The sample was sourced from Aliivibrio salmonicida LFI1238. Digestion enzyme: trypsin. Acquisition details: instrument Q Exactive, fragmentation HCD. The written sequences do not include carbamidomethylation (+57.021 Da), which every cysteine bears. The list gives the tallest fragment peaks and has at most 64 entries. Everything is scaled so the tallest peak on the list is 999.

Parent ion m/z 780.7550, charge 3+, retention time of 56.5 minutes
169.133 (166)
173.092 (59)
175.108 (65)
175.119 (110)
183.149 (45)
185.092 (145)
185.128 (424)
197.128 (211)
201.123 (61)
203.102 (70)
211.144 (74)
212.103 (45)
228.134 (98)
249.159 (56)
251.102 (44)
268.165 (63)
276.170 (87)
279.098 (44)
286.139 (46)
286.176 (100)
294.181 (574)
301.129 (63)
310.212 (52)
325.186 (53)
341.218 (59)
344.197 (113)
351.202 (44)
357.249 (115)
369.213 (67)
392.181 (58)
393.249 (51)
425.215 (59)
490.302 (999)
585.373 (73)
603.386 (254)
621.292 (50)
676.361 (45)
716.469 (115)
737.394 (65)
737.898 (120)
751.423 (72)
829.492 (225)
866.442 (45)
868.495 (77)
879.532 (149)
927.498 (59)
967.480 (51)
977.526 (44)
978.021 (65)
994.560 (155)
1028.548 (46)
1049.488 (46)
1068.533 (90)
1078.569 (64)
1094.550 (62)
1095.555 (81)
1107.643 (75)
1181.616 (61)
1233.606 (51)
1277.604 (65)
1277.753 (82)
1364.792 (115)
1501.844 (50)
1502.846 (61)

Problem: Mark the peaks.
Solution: 294.181 y2 +FK | 393.249 y3 +V | 197.128 y3++ | 490.302 y4 +P | 603.386 y5 +L | 716.469 y6 +I | 879.532 y7 +Y | 994.560 y8 +D | 1107.643 y9 +L | 1277.753 y11 +GL | 1364.792 y12 +S | 1501.844 y13 +H | 751.423 y13++ | 977.526 y17++ | 1078.569 y19++ +TT | 185.128 b2 +LA | 286.176 b3 +T | 1233.606 b12 | 276.170 y2-H2O | 268.165 b3-H2O | 369.213 b4-H2O | 173.092 int AT | 175.108 int TT-CO | 183.149 int LP-CO | 185.092 int TT-H2O | 203.102 int TT | 211.144 int LP | 251.102 int DY-CO | 279.098 int DY | 301.129 int YH | 310.212 int LPV | 344.197 int PVF | 392.181 int LDY | 978.021 y17++ 13C | 1502.846 y13 13C

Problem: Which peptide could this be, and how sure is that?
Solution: LATTTSTYHSGLLDYILPVFK
ID confidence: 0.99

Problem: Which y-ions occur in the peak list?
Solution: y2, y3, y4, y5, y6, y7, y8, y9, y11, y12, y13, y17 and y19.